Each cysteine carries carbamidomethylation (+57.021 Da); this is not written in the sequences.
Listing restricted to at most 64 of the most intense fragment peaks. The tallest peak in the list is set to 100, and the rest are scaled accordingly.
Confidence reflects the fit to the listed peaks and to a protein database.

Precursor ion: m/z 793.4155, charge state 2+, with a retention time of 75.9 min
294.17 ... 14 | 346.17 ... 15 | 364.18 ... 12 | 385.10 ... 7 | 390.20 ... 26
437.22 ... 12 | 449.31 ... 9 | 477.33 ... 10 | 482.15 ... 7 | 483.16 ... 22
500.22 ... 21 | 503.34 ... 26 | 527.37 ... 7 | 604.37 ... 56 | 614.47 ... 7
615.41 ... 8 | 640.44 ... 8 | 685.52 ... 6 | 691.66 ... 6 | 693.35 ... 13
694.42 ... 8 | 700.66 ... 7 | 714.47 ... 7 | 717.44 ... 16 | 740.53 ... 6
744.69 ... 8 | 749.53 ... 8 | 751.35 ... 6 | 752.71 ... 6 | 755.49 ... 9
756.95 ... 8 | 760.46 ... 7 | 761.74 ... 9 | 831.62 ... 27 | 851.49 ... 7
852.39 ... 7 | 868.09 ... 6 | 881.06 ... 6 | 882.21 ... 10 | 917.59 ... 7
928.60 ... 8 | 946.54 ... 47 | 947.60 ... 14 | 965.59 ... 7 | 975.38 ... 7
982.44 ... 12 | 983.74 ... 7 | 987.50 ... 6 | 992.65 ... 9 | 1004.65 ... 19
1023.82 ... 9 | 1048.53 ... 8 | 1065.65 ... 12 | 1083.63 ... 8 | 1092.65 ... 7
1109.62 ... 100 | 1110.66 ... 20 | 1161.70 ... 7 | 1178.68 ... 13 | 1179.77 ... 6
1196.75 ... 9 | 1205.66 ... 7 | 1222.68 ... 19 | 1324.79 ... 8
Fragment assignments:
| m/z | ion |
|---|---|
| 390.20 | y3 |
| 503.34 | y4 |
| 604.37 | y5 |
| 717.44 | y6 |
| 831.62 | y7 |
| 946.54 | y8 |
| 1109.62 | y9 |
| 1222.68 | y10 |
| 693.35 | y11²⁺ |
| 364.18 | b3 |
| 477.33 | b4 |
| 640.44 | b5 |
| 755.49 | b6 |
| 982.44 | b8 |
| 1083.63 | b9 |
| 1196.75 | b10 |
| 1324.79 | b11 |
| 928.60 | y8-H2O |
| 1092.65 | y9-NH3 |
| 1205.66 | y10-NH3 |
| 346.17 | b3-H2O |
| 851.49 | b7-H2O |
| 852.39 | b7-NH3 |
| 965.59 | b8-NH3 |
| 1065.65 | b9-H2O |
| 1178.68 | b10-H2O |
| 449.31 | a4 |
| 947.60 | y8 isotope |
| 1110.66 | y9 isotope |
Candidate peptides:
- ISYIYDNLTIQSR (confidence 99%)
Formula: C71H112N18O23; Monoisotopic mass: 1584.8148 Da; Precursor mass error: +1.1 ppm; Cleavages seen: 10 of 12; Protein: DNA polymerase III, beta chain (dnaN, Q602E8); Precursor neutral mass: 1584.816 Da; Order taken from the database: I1-S2, S12-R13

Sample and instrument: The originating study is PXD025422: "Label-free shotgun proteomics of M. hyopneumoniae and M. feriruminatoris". Species listed for the study: Mesomycoplasma hyopneumoniae 232 and Mycoplasma feriruminatoris. Sample conditions: strain: 232; material: cells; medium: Hayflick medium without glucose with 0.5% sodium pyruvate; time: 48 h growth. Proteins were cut into peptides with trypsin. The measurements used LTQ Orbitrap Velos as the mass spectrometer and CID for fragmentation. Fragments were measured at unit resolution, so match them within 0.5 m/z.